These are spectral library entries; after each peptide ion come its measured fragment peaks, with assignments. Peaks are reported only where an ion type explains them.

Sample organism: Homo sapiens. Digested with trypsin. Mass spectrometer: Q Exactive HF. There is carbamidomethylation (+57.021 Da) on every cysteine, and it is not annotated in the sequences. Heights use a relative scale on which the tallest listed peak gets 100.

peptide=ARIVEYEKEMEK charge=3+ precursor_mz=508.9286
102.055	41	immonium E
104.053	4	immonium M
129.102	100	y1-18
130.086	35	y1-17
136.076	81	immonium Y
147.112	38	y1
211.119	17	b2-17
228.145	14	b2
233.095	5	int(EM-28)
258.145	15	y2-18
261.089	4	int(EM)
276.155	5	y2
313.232	5	a3
324.159	5	y5-17^2
324.202	6	b3-17
341.229	14	b3
407.194	16	y3
412.300	6	a4
440.297	27	b4
478.726	5	y7^2
502.921	5	precursor-18^3
518.228	11	y4-18
536.233	25	y4
541.344	16	a5
550.789	20	b9-18^2
559.796	18	b9^2
569.339	79	b5
664.334	19	y5
704.410	10	a6
732.403	27	b6
793.369	11	y6
861.445	31	b7
989.541	9	b8
Confidence: 0.99

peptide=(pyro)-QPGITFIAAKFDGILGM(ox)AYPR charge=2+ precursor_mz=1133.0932
120.081	6	immonium F
155.082	9	int(PG)
175.119	6	y1
249.122	6	int(TF)
255.147	5	y2-17
272.173	30	y2
351.203	38	a4
362.205	5	int(ITF)
379.197	47	b4
462.234	100	b5-18
480.245	77	b5
506.272	6	y4
609.301	83	b6-18
627.311	22	b6
646.330	9	y6-64
710.328	6	y6
740.396	26	b7
929.525	36	y9-64
993.518	22	y9
1101.086	35	precursor-64^2
1101.593	58	precursor-64^2 iso1
1108.537	8	y10
1124.574	4	precursor-17^2
1191.612	30	y11-64
1255.624	19	y11
1383.698	8	y12
1454.738	18	y13
1461.773	51	y14-64
1525.767	24	y14
1721.929	7	y16-64
Confidence: 0.99

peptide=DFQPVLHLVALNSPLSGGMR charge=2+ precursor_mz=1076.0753
101.072	37	immonium Q
110.072	19	immonium H
120.081	14	immonium F
169.134	14	int(PV-28)
175.121	9	y1
197.129	37	int(PV)
223.154	12	int(LH-28)
226.119	16	int(QP)
235.107	34	a2
251.152	20	int(LH)
263.103	23	b2
364.235	15	int(LHL)
391.160	63	b3
447.274	13	int(PVLH)
470.200	11	b4-18
488.213	20	b4
587.284	16	b5
717.370	15	y7
726.391	21	y14^2
804.401	36	y8
837.426	40	b7
880.999	21	y17^2
918.444	49	y9
936.513	12	y18-17^2
950.503	18	b8
1031.534	20	y10
1032.554	10	b9-17
1102.570	90	y11
1120.625	12	b10
1201.637	100	y12
1314.723	91	y13
1451.773	76	y14
1564.840	20	y15
1760.950	16	y17
Confidence: 0.99

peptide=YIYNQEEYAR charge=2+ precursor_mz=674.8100
136.076	100	immonium Y
175.118	11	y1
249.160	83	a2
277.155	11	b2
538.261	8	y4
667.300	21	y5
795.359	11	y6
909.398	30	y7
1072.470	77	y8
Confidence: 0.99

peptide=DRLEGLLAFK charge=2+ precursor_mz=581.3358
120.081	100	immonium F
129.103	57	y1-18
130.087	47	y1-17
147.113	70	y1
255.109	13	b2-17
276.169	7	y2-18
294.180	51	y2
365.216	14	y3
399.231	4	b7^2
514.264	7	b4
523.821	20	y9^2
571.282	13	b5
648.402	4	y6
656.369	12	a6
684.371	59	b6
769.455	25	a7
797.450	48	b7
840.498	55	a8
868.488	74	b8
1015.549	18	b9
Confidence: 0.99